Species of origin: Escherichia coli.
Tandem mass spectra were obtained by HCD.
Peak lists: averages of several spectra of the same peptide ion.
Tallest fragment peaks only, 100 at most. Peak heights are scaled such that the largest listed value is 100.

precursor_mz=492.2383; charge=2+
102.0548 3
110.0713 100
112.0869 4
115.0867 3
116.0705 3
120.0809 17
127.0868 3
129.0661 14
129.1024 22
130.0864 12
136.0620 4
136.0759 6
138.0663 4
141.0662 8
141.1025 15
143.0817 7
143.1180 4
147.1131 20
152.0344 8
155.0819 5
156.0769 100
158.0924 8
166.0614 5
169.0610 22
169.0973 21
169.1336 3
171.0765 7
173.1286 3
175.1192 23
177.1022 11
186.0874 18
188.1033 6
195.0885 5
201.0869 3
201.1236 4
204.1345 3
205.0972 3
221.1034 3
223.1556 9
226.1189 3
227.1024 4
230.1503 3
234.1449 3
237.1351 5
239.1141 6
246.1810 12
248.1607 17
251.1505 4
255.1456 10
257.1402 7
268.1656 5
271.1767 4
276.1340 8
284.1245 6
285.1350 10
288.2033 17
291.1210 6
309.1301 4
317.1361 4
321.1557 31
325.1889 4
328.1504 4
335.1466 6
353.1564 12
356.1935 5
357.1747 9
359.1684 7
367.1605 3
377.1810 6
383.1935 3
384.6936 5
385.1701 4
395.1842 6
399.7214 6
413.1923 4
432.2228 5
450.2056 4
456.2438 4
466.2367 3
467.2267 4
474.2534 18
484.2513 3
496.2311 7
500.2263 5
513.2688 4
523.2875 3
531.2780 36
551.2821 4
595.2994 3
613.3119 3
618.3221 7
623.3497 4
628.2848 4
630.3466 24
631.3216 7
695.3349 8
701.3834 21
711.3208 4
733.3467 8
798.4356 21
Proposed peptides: {"NTHFQTVH": "confident, 99%"}
Modifications: none
Chemical formula: C43H62N14O13
Source protein: D-alanyl-D-alanine carboxypeptidase DacA (dacA, P0AEB2)
Taxon: Escherichia coli
Order taken from the database: N1-T2
What each peak is:
156.0769 y1
255.1456 y2
356.1935 y3
484.2513 y4
631.3216 y5
384.6936 y6^2+
353.1564 b3
500.2263 b4
628.2848 b5
138.0663 y1-18
237.1351 y2-18
466.2367 y4-18
467.2267 y4-17
613.3119 y5-18
335.1466 b3-18
711.3208 b6-18
188.1033 a2
359.1684 FQT-18 internal
377.1810 FQT internal
413.1923 HFQ internal
110.0713 imm(H)
120.0809 imm(F)